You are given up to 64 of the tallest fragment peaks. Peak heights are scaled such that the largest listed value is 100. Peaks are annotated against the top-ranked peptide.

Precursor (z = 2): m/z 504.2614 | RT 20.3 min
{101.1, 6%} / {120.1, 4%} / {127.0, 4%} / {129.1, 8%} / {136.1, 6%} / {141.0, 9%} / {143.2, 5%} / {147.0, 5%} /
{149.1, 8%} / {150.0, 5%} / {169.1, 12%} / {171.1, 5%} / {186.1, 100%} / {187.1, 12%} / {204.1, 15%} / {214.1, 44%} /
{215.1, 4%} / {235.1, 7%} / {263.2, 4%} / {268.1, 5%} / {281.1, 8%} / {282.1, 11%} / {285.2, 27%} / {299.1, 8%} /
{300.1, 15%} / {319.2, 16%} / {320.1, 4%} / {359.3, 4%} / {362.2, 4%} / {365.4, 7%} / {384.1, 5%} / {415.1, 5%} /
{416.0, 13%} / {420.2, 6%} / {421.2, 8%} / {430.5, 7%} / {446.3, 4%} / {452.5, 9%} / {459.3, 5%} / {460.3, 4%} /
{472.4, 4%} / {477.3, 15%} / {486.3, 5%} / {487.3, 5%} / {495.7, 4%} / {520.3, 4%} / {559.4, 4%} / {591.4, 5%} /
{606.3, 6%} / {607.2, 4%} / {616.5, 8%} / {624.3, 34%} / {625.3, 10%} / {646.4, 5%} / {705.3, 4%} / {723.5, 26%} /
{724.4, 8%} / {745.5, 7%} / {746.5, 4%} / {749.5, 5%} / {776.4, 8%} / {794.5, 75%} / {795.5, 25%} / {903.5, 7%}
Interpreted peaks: 147.0 y1, 204.1 y2, 319.2 y3, 420.2 y4, 477.3 y5, 624.3 y6, 723.5 y7, 362.2 y7++, 794.5 y8, 214.1 b2, 285.2 b3, 129.1 y1-H2O, 459.3 y5-H2O, 606.3 y6-H2O, 705.3 y7-H2O, 268.1 b3-NH3, 186.1 a2, 776.4 y8-H2O or a8, 120.1 immonium F, 625.3 y6 M+1, 724.4 y7 M+1, 795.5 y8 M+1
Peptide: NVAVFGTN[+0.9840]GK
ID confidence: almost certain, 99%
Chemical formula: C44H70N12O15
Calculated monoisotopic mass: 1006.5084 Da
Error: -0.1 ppm
Explained intensity: 63%
Bonds covered: 8 of 9
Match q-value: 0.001
Source protein: Flavodoxin/nitric oxide synthase (Ccel_2544, B8I6A7)
Position in protein: 75-84
Species: Ruminiclostridium cellulolyticum
Precursor neutral mass: 1006.508 Da
Stretches of unproven order: N1-V2

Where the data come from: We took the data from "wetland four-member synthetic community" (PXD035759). Experimental condition: organism: Ruminiclostridium cellulolyticum + Desulfovibrio vulgaris + Methanospirillum hungatei + Methanosaeta concilii; strain: H10 + Hildenborough + JF-1 + GP6; material: cells (quad-culture cell pellet); medium: modified VM medium with 10 g/L cellulose. Protein digestion was performed with trypsin. The measurements used LTQ Orbitrap Elite as the mass spectrometer and HCD for fragmentation. Fragments were measured at unit resolution, so match them within 0.5 m/z.